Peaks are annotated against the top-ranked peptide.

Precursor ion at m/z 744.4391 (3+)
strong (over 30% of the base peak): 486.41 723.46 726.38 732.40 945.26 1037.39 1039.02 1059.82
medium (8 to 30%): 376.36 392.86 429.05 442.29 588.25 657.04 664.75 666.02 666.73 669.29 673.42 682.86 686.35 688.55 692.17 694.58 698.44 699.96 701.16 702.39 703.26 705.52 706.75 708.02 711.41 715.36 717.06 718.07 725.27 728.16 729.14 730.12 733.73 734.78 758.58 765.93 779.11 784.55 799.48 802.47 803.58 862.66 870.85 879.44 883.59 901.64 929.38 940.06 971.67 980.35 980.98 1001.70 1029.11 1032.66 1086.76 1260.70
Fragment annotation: 686.35 y4, 799.48 y5, 971.67 y7, 486.41 y7++, 1086.76 y8, 666.02 y10++, 715.36 y11++, 765.93 y12++, 879.44 y14++, 945.26 y15++, 588.25 b3, 802.47 b5, 901.64 b6, 1032.66 b7, 1260.70 b9, 717.06 b11++, 1029.11 b15++, 883.59 b6-H2O, 708.02 b11-H2O++
Candidates:
#1 (tmt)-IMNLTVMLDTALGK(tmt)PR - very strong, 99%
Molecular formula: C93[13C]8H177N23[15N]2O26S2
Calculated monoisotopic mass: 2230.2947 Da
Precursor error: +0.3 ppm
Matched intensity: 32%
Bond coverage: 12 of 15

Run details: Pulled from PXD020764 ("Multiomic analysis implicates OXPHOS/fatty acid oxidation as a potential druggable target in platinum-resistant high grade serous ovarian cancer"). Sample origin: Homo sapiens. Recorded for this sample: material: cells; health: high grade serous ovarian cancer; extract: acetyl-lysine peptide enrichment (acetylome); multiplexed conditions: cell line pairs (platinum-sensitive and resistant), carboplatin 8 h, 24 h or vehicle, plus bridge channel. enzyme=trypsin. The mass spectrometer used was Orbitrap Fusion, with CID as the fragmentation method. Fragment m/z values are accurate only to about 0.5.